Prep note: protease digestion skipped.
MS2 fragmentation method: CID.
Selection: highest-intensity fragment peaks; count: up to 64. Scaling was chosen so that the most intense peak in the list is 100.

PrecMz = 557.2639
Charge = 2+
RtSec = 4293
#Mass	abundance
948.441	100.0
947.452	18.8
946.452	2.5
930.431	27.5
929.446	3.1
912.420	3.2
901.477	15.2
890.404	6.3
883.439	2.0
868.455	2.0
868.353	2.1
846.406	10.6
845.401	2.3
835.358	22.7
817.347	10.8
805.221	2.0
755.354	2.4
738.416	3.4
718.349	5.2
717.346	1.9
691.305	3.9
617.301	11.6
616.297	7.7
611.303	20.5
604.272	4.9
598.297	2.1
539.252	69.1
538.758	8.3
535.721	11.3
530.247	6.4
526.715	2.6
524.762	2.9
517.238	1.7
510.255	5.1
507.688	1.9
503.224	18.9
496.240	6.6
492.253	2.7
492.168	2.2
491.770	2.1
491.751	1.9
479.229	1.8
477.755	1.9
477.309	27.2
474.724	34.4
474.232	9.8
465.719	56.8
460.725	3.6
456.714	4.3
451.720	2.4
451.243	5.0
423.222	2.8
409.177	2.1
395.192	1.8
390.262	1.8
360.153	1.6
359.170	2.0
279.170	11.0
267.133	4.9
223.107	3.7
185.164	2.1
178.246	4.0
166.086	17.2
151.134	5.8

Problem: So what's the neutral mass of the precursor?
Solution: It is 1112.513 Da, since (m/z − 1.00728) × 2 gives that value.

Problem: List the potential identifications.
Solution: NPFGSTSGSLF (secure, 99%)

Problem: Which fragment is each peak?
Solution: y1 = 166.086, y2 = 279.170, b3 = 359.170, y4 = 423.222, b5 = 503.224, y5 = 510.255, b6 = 604.272, y6 = 611.303, b7 = 691.305, y8 = 755.354, b9-H2O = 817.347, b9 = 835.358, b10-H2O = 930.431, b10 = 948.441
Probable second peptide in the scan: FPEELTQTF [z=2] - y2 = 267.133, y3 = 395.192, y4 = 496.240, b5 = 616.297, b6 = 717.346, b7 = 845.401, b8 = 946.452